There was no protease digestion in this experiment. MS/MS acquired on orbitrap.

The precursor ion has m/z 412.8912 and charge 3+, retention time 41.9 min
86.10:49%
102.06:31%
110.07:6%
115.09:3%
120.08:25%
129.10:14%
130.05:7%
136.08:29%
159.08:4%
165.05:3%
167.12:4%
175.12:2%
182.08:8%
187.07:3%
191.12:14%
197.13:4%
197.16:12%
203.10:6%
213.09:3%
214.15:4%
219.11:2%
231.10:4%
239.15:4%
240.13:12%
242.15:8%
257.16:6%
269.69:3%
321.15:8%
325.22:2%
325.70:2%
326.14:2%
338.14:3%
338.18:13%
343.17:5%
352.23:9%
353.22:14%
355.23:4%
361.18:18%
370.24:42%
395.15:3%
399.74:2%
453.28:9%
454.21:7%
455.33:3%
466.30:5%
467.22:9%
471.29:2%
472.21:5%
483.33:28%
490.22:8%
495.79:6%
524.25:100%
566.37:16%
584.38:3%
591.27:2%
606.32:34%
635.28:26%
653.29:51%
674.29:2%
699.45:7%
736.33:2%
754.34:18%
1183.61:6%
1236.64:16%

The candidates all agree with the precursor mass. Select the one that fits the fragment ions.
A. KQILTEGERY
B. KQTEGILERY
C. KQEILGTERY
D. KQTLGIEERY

Option: A; peptide: KQILTEGERY.

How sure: almost certain, 99%
Peak labels: y1 at 182.08 | y2 at 338.18 | y3 at 467.22 | y4 at 524.25 | y5 at 653.29 | y6 at 754.34 | b2 at 257.16 | b3 at 370.24 | b4 at 483.33 | b5 at 584.38 | y2-NH3 at 321.15 | y5-H2O at 635.28 | y6-H2O at 736.33 | b2-H2O at 239.15 | b2-NH3 at 240.13 | b2-H2O++ at 120.08 | b3-H2O at 352.23 | b3-NH3 at 353.22 | b4-NH3 at 466.30 | b5-H2O at 566.37 | a4 at 455.33 | internal-EG-CO at 159.08 | internal-EG at 187.07 | internal-TE-CO at 203.10 | internal-TE-H2O at 213.09 | internal-QI-CO at 214.15 | internal-TE at 231.10 | internal-QI at 242.15 | internal-GER at 343.17 | internal-QIL at 355.23 | internal-EGER at 472.21 | L/I immonium at 86.10 | E immonium at 102.06 | Y immonium at 136.08